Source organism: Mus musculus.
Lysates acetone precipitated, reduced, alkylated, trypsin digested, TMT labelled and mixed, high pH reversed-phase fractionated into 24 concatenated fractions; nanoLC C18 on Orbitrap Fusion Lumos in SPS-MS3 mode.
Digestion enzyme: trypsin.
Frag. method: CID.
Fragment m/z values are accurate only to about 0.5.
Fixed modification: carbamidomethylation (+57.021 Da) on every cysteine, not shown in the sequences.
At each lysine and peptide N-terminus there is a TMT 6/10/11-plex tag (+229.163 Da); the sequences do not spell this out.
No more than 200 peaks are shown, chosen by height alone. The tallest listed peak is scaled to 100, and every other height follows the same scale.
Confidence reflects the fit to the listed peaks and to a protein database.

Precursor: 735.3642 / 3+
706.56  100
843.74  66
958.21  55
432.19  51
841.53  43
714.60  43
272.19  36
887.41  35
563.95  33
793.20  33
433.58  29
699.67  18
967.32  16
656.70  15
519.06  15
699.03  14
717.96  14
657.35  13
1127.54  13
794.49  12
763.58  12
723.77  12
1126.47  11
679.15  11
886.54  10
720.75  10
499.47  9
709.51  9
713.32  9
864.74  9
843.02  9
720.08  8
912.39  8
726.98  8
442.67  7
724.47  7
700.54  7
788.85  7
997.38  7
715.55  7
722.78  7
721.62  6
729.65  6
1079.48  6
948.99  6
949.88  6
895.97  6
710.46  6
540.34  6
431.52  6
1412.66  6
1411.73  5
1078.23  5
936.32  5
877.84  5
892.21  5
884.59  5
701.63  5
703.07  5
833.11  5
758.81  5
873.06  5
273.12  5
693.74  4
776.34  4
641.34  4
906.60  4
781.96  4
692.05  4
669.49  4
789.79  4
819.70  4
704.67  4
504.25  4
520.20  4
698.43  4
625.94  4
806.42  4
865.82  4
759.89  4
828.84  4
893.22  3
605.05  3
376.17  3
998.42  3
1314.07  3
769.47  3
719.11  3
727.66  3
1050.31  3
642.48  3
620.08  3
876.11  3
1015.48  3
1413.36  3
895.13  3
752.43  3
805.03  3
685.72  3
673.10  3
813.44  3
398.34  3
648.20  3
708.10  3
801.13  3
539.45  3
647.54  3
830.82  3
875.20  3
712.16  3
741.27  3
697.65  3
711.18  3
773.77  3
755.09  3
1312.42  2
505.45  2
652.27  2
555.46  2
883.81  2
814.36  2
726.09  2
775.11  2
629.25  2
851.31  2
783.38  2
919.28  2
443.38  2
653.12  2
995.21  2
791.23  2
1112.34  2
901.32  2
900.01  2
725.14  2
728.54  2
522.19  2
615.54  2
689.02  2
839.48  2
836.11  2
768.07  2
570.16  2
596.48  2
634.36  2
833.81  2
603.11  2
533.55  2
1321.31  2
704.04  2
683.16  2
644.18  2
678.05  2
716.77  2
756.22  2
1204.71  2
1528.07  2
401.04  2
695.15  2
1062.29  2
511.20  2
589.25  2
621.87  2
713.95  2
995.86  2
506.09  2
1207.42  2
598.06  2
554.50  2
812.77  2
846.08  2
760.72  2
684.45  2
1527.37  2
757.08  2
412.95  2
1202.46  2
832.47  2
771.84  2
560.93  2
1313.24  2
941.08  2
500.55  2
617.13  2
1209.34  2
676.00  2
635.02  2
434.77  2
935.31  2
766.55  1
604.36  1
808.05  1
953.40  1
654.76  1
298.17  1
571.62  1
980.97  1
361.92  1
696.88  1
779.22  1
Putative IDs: {"GGSPLATALEWVNCSCPR": "secure"}
Elemental formula: C91[13C]4H151N26[15N]O29S2
Theoretical neutral mass: 2203.0717 Da
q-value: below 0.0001
Taxon: Mus musculus
Measured neutral mass: 2203.071 Da
Fragment ions:
272.19 → y2
432.19 → y3
499.47 → b9^2
519.06 → y4
520.20 → y4 13C
563.95 → b10^2
641.34 → b5
656.70 → b11^2
679.15 → y5
706.56 → b12^2
763.58 → b13^2
793.20 → y6
813.44 → b7
843.74 → b14^2
887.41 → y15^2
892.21 → y7
893.22 → y7 13C
958.21 → b16-H2O^2
967.32 → b16^2
1126.47 → b10
1411.73 → b12
1412.66 → b12 13C